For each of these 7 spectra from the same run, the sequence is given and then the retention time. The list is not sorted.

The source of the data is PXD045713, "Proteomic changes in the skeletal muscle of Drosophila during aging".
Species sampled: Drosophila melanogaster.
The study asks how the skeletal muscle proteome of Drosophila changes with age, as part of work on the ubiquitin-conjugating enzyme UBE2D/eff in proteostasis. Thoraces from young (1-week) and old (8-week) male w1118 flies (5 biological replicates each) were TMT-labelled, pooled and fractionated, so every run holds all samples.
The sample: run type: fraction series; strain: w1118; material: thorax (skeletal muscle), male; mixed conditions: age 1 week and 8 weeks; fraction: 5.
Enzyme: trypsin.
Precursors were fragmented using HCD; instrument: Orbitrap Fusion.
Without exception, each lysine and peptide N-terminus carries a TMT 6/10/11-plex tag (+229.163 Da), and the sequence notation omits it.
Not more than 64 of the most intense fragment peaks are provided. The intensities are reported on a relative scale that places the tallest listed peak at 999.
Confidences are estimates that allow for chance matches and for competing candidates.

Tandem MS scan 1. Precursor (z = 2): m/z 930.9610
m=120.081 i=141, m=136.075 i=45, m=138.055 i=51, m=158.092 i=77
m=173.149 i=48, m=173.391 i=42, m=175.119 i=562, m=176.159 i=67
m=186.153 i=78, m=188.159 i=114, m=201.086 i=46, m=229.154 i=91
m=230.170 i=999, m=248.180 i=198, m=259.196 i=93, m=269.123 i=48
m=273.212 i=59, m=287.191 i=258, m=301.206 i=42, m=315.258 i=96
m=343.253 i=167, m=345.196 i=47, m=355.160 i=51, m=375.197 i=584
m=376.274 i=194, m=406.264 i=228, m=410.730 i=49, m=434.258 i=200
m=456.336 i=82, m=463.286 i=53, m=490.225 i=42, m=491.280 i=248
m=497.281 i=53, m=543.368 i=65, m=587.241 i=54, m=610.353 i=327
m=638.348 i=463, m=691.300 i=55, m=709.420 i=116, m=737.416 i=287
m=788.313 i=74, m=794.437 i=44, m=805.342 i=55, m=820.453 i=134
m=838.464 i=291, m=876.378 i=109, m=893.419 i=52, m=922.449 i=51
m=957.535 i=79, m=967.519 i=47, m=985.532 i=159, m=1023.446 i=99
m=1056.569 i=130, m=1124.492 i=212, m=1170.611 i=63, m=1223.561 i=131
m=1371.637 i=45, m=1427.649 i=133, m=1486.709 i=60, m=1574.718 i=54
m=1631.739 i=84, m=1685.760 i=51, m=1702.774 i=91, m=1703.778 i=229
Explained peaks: 175.12 y_1 +R, 375.20 y_3 +AE, 490.23 y_4 +D, 691.30 y_6 +SN, 805.34 y_7 +N, 876.38 y_8 +A, 1023.45 y_9 +F, 1124.49 y_10 +T, 1223.56 y_11 +V, 1427.65 y_13 +GF, 1574.72 y_14 +F, 287.19 b_1 +G, 434.26 b_2 +F, 491.28 b_3 +G, 638.35 b_4 +F, 737.42 b_5 +V, 838.46 b_6 +T, 985.53 b_7 +F, 1056.57 b_8 +A, 1170.61 b_9 +N, 1486.71 b_12 +SND, 158.09 y_1-NH3, 587.24 y_5-NH3, 788.31 y_7-NH3, 820.45 b_6-H2O, 967.52 b_7-H2O, 259.20 a_1, 406.26 a_2, 463.29 a_3, 610.35 a_4, 709.42 a_5, 957.54 a_7, 922.45 p-NH3++, 201.09 int. AE, 120.08 Imm-F, 230.17 whole tag
Top candidate: GFGFVTFANSNDAER [fairly confident]
Eluted at 88.4 min

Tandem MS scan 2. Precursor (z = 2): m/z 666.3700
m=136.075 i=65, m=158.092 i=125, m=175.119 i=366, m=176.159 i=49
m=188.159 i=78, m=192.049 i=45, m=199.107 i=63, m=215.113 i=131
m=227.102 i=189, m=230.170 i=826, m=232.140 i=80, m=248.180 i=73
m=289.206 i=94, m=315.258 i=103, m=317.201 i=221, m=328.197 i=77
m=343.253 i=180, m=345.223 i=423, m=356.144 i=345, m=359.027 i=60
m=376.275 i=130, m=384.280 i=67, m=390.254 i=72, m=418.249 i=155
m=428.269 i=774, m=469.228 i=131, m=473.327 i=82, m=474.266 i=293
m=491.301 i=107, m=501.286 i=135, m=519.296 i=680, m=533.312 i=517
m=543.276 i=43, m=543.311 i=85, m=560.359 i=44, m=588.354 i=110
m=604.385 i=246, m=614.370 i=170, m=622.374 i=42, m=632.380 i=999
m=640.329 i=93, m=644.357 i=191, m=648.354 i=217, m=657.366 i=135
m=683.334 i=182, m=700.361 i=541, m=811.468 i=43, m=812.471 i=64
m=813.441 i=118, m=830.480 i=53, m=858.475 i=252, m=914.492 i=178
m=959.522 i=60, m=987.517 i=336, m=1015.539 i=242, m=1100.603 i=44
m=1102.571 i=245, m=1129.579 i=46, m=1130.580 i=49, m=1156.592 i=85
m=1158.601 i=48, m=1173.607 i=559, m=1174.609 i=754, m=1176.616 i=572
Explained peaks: 175.12 y_1 +R, 232.14 y_2 +G, 345.22 y_3 +L, 474.27 y_4 +E, 700.36 y_6 +PE, 813.44 y_7 +I, 914.49 y_8 +T, 1015.54 y_9 +T, 317.20 b_1 +S, 418.25 b_2 +T, 519.30 b_3 +T, 632.38 b_4 +I, 858.48 b_6 +PE, 987.52 b_7 +E, 1100.60 b_8 +L, 158.09 y_1-NH3, 215.11 y_2-NH3, 328.20 y_3-NH3, 683.33 y_6-NH3, 501.29 b_3-H2O, 614.37 b_4-H2O, 289.21 a_1, 390.25 a_2, 491.30 a_3, 604.39 a_4, 830.48 a_6, 959.52 a_7, 657.37 p-H2O++, 199.11 int. PE-CO, 227.10 int. PE, 356.14 int. PEE, 469.23 int. IPEE, 230.17 whole tag
Top candidate: STTIPEELGR [confident]
Eluted at 45.0 min

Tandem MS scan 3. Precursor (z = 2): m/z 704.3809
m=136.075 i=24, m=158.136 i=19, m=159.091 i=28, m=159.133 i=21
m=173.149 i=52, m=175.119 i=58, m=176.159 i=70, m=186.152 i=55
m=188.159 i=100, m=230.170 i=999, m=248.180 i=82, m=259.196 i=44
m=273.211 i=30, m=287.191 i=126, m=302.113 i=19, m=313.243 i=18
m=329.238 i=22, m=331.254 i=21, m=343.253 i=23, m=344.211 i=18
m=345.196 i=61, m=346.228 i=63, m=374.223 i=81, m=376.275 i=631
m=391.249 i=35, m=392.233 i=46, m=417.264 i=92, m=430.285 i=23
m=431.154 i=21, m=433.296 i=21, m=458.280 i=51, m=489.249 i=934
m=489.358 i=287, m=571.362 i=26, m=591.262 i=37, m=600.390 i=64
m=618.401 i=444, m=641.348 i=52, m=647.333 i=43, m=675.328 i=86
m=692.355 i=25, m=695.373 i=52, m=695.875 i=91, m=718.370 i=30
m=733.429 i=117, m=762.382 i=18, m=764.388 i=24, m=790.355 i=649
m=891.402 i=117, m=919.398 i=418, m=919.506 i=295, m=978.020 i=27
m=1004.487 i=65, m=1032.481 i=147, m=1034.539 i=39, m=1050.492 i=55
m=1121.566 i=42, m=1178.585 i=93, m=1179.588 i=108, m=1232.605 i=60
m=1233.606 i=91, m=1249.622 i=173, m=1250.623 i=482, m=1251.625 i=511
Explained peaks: 376.28 y_1 +K, 489.36 y_2 +I, 618.40 y_3 +E, 733.43 y_4 +D, 919.51 y_5 +W, 1034.54 y_6 +D, 1121.57 y_7 +S, 287.19 b_1 +G, 374.22 b_2 +S, 489.25 b_3 +D, 675.33 b_4 +W, 790.36 b_5 +D, 919.40 b_6 +E, 1032.48 b_7 +I, 600.39 y_3-H2O, 259.20 a_1, 346.23 a_2, 647.33 a_4, 891.40 a_6, 1004.49 a_7, 695.37 p-H2O++, 302.11 int. DW, 431.15 int. WDE, 159.09 Imm-W, 230.17 whole tag
Top candidate: GSDWDEIK [confident]
Eluted at 53.6 min

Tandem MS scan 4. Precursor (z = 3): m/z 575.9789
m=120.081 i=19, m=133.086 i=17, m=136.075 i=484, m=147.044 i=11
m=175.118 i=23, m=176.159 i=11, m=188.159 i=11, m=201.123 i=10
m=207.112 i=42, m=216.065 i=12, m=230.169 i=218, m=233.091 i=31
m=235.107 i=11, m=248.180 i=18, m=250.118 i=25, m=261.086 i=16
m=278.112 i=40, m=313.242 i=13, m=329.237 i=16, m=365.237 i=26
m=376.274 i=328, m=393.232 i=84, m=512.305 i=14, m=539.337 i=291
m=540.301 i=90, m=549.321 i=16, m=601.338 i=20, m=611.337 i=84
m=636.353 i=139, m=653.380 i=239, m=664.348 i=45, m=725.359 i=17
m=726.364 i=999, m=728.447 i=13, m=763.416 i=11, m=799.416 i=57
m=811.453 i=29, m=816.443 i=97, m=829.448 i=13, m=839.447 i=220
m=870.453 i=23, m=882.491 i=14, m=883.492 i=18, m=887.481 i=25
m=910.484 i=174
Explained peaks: 376.27 y_1 +K, 539.34 y_2 +Y, 653.38 y_3 +N, 816.44 y_4 +Y, 887.48 y_5 +A, 393.23 b_1 +Y, 540.30 b_2 +F, 611.34 b_3 +A, 726.36 b_4 +D, 839.45 b_5 +I, 910.48 b_6 +A, 636.35 y_3-NH3, 799.42 y_4-NH3, 870.45 y_5-NH3, 365.24 a_1, 512.31 a_2, 811.45 a_5, 882.49 a_6, 207.11 int. AY-CO, 235.11 int. AY, 250.12 int. YN-CO, 278.11 int. YN, 120.08 Imm-F, 136.08 Imm-Y, 230.17 whole tag
Top candidate: YFADIAYNYK [confident]
Eluted at 90.1 min

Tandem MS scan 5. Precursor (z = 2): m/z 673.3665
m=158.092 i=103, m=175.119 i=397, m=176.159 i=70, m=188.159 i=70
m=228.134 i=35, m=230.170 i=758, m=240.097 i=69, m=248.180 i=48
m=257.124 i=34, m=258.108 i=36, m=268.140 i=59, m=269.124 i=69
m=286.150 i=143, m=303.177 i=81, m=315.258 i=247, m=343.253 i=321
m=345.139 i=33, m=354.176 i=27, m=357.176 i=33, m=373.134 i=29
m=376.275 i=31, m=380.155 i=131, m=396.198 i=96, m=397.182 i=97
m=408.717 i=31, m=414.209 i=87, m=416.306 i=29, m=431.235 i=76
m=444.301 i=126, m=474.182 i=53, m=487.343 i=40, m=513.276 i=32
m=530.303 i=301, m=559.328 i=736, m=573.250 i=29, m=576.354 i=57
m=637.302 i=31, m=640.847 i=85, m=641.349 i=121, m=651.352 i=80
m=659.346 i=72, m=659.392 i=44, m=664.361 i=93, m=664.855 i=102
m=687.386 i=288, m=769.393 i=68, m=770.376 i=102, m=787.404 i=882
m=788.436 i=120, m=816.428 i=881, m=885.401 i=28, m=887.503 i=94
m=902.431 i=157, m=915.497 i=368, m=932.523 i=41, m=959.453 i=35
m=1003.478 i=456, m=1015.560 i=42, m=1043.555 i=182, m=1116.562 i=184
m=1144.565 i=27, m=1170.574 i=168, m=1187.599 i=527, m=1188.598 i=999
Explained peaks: 175.12 y_1 +R, 303.18 y_2 +Q, 431.24 y_3 +Q, 530.30 y_4 +V, 659.35 y_5 +E, 787.40 y_6 +Q, 902.43 y_7 +D, 1003.48 y_8 +T, 343.25 b_1 +L, 444.30 b_2 +T, 559.33 b_3 +D, 687.39 b_4 +Q, 816.43 b_5 +E, 915.50 b_6 +V, 1043.56 b_7 +Q, 158.09 y_1-NH3, 286.15 y_2-NH3, 414.21 y_3-NH3, 513.28 y_4-NH3, 769.39 y_6-H2O, 770.38 y_6-NH3, 885.40 y_7-NH3, 315.26 a_1, 416.31 a_2, 659.39 a_4, 788.44 a_5, 887.50 a_6, 1015.56 a_7, 664.36 p-H2O++, 664.86 p-NH3++, 228.13 int. VQ, 240.10 int. QE-H2O, 257.12 int. QQ, 258.11 int. QE, 345.14 int. TDQ, 357.18 int. QEV, 373.13 int. DQE, 474.18 int. TDQE, 230.17 whole tag
Top candidate: LTDQEVQQR [confident]
Eluted at 31.0 min

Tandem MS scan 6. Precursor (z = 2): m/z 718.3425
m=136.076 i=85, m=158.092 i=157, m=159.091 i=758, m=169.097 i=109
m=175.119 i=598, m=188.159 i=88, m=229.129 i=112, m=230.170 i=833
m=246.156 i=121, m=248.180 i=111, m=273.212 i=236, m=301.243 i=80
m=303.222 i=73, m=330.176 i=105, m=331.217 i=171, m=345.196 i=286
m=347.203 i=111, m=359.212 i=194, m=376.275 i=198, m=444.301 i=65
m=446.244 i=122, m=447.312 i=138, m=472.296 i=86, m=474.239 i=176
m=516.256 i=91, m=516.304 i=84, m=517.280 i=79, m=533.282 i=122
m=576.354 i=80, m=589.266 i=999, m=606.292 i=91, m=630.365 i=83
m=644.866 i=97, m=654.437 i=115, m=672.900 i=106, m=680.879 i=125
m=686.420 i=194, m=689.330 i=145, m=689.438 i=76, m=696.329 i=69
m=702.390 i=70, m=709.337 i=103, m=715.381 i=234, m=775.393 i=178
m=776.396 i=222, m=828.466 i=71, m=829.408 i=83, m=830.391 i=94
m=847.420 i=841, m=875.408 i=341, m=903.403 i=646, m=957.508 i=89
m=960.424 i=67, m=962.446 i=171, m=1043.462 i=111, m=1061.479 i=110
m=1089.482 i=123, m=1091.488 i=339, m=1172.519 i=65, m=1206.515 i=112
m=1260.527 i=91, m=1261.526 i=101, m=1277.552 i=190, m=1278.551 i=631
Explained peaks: 175.12 y_1 +R, 246.16 y_2 +A, 347.20 y_3 +T, 533.28 y_4 +W, 847.42 y_6 +QW, 962.45 y_7 +D, 1091.49 y_8 +E, 345.20 b_1 +D, 474.24 b_2 +E, 589.27 b_3 +D, 903.40 b_5 +QW, 1089.48 b_6 +W, 158.09 y_1-NH3, 229.13 y_2-NH3, 330.18 y_3-NH3, 516.26 y_4-NH3, 829.41 y_6-H2O, 830.39 y_6-NH3, 1172.52 b_7-H2O, 446.24 a_2, 875.41 a_5, 709.34 p-H2O++, 159.09 Imm-W, 230.17 whole tag
Top candidate: DEDQWWTAR [confident]
Eluted at 54.0 min

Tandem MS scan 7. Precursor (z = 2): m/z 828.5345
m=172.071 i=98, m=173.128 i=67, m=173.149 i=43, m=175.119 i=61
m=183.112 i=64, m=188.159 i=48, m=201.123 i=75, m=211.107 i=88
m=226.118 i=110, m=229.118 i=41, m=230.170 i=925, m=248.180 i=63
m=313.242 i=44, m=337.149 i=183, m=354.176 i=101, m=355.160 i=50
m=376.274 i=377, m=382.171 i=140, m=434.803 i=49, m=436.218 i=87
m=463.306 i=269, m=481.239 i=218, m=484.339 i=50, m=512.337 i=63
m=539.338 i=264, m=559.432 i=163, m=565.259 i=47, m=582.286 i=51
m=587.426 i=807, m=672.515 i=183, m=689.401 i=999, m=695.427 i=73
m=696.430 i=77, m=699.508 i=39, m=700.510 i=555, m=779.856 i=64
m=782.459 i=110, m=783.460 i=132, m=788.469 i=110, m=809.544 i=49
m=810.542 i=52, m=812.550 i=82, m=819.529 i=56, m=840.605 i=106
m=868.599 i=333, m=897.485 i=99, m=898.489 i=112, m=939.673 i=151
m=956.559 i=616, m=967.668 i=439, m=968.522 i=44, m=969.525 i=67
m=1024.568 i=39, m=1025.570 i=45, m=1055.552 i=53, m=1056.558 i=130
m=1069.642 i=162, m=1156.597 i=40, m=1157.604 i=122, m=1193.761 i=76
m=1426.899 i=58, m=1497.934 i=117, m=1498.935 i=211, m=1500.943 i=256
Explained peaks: 376.27 y_1 +K, 463.31 y_2 +S, 689.40 y_4 +PE, 788.47 y_5 +V, 956.56 y_7 +PA, 1069.64 y_8 +L, 587.43 b_1 +K, 700.51 b_2 +L, 868.60 b_4 +PA, 434.80 b_4++, 967.67 b_5 +V, 484.34 b_5++, 1193.76 b_7 +PE, 559.43 a_1, 672.52 a_2, 840.61 a_4, 939.67 a_5, 819.53 p-H2O++, 230.17 whole tag
Top candidate: KLPAVPESK [confident]
Eluted at 51.7 min